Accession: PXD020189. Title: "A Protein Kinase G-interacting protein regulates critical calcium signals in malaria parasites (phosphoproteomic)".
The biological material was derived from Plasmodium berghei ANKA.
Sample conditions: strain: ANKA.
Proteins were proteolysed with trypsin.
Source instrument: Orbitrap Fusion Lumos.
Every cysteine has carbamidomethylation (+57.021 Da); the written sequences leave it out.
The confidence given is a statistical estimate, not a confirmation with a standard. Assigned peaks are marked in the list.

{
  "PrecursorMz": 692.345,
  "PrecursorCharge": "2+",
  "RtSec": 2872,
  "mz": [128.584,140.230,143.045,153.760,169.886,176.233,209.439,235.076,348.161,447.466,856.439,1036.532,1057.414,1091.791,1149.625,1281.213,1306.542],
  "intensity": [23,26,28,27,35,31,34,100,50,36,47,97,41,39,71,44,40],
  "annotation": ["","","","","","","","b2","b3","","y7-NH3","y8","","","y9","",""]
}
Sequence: SM(ox)LYQNEELIK
Estimated confidence: 60%
Precursor neutral mass: 1382.675 Da